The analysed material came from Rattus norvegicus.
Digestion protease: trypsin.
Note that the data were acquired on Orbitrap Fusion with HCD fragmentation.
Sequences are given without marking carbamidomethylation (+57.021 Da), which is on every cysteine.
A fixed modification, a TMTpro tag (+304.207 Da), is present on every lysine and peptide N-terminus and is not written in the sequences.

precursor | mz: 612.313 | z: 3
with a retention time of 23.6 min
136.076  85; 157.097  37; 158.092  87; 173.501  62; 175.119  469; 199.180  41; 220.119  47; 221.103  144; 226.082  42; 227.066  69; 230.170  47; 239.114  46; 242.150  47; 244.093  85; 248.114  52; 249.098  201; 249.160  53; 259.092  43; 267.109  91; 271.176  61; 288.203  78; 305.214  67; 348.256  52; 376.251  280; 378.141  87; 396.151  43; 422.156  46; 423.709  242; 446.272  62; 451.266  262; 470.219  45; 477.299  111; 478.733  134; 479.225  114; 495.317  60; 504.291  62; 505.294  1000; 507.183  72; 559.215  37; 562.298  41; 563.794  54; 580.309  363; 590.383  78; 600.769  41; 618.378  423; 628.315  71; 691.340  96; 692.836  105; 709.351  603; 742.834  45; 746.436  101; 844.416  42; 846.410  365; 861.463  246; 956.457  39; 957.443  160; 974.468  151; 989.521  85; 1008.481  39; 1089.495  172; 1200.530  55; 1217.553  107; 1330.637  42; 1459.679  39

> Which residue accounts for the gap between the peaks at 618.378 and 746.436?
The residue matching the gap of 128.058 is glutamine (Q), residue mass 128.059.

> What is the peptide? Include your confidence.
1. AEIQDQHEEYIR: 99%

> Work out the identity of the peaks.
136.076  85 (imm Y); 157.097  37 (n/a); 158.092  87 (y1-NH3); 173.501  62 (n/a); 175.119  469 (y1); 199.180  41 (n/a); 220.119  47 (n/a); 221.103  144 (n/a); 226.082  42 (n/a); 227.066  69 (n/a); 230.170  47 (n/a); 239.114  46 (internal HE-CO); 242.150  47 (internal IQ); 244.093  85 (internal QD); 248.114  52 (n/a); 249.098  201 (internal HE-H2O); 249.160  53 (n/a); 259.092  43 (internal EE); 267.109  91 (internal HE); 271.176  61 (y2-NH3); 288.203  78 (y2); 305.214  67 (whole tag); 348.256  52 (a1); 376.251  280 (b1); 378.141  87 (internal HEE-H2O); 396.151  43 (internal HEE); 422.156  46 (internal EEY); 423.709  242 (y6 2+); 446.272  62 (n/a); 451.266  262 (y3); 470.219  45 (n/a); 477.299  111 (a2); 478.733  134 (y7-H2O 2+); 479.225  114 (y7-NH3 2+); 495.317  60 (n/a); 504.291  62 (n/a); 505.294  1000 (b2); 507.183  72 (n/a); 559.215  37 (internal HEEY); 562.298  41 (y4-H2O); 563.794  54 (b7 2+); 580.309  363 (y4); 590.383  78 (a3); 600.769  41 (y9-NH3 2+); 618.378  423 (b3); 628.315  71 (b8 2+); 691.340  96 (y5-H2O); 692.836  105 (b9 2+); 709.351  603 (y5); 742.834  45 (n/a); 746.436  101 (b4); 844.416  42 (n/a); 846.410  365 (y6); 861.463  246 (b5); 956.457  39 (y7-H2O); 957.443  160 (y7-NH3); 974.468  151 (y7); 989.521  85 (b6); 1008.481  39 (n/a); 1089.495  172 (y8); 1200.530  55 (y9-NH3); 1217.553  107 (y9); 1330.637  42 (y10); 1459.679  39 (y11)